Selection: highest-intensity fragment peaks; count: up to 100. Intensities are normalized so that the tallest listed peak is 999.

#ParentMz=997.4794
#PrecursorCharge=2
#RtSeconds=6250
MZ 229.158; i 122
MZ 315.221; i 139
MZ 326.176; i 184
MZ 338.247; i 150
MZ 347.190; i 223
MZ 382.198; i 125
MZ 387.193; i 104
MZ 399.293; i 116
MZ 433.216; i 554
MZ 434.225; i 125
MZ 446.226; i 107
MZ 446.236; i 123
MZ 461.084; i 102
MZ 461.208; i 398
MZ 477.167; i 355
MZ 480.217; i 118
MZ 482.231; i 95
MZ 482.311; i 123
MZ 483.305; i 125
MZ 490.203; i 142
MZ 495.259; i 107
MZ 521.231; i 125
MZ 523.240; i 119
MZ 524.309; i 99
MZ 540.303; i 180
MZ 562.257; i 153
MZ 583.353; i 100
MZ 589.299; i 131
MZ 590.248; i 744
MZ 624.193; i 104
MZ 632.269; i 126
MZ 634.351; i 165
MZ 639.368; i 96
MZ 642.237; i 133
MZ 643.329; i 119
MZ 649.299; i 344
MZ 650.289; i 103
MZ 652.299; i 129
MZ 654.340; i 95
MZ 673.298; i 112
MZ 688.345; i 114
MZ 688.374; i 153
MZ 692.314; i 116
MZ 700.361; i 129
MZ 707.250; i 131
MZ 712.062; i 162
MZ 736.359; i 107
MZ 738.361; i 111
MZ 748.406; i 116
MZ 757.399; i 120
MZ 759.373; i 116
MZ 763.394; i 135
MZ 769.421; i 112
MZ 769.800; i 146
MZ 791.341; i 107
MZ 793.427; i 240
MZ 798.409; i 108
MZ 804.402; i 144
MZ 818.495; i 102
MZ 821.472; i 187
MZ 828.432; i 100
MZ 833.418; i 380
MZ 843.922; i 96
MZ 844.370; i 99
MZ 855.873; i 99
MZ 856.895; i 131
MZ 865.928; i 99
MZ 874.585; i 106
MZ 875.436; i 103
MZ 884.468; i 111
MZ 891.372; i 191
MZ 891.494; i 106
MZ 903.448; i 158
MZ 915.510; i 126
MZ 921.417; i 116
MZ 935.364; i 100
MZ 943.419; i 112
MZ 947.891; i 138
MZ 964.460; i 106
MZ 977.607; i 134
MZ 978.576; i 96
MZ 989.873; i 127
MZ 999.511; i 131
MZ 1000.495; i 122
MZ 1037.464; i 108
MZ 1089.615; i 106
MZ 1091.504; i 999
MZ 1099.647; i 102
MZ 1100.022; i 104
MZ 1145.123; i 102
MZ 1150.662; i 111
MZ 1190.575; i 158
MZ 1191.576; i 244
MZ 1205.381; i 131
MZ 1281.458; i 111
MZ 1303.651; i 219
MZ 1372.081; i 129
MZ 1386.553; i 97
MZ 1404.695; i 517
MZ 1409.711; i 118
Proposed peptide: IC[Trioxidation]PVETLVEEAIQC[Propionamide]AEK
Conf.: high
Calculated monoisotopic mass: 1992.9384 Da; Mass error: +2.9 ppm; Intensity explained: 34%; Backbone bonds with an ion: 9 of 16; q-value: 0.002; From protein: Enoyl-CoA hydratase, mitochondrial (ECHS1, P30084); Position in protein: 212-228; Observed mass: 1992.944 Da; Order not fixed by the main ion series: I1-V4, A11-I12, A15-K17
Assignments: 1091.504 (y9), 590.248 (b5), 1404.695 (y12), 461.208 (b4), 833.418 (y7), 477.167 (int(C[Trioxidation]PVE)), 649.299 (y5), 347.190 (y3), 1303.651 (y11), 540.303 (int(PVETL)), 903.448 (b8), 1190.575 (y10), 562.257 (a5), 632.269 (y5-NH3), 521.231 (y4), 643.329 (y11-H2O²⁺), 673.298 (b6-H2O), 639.368 (int(PVETLV))

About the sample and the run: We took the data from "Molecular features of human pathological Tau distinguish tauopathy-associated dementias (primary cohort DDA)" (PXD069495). organism=Homo sapiens. Recorded for this sample: material: cerebral cortex; clinical group: Alzheimer disease; extract: sarkosyl-insoluble fraction. Proteins were subjected to digestion with trypsin. Data acquired on timsTOF Pro.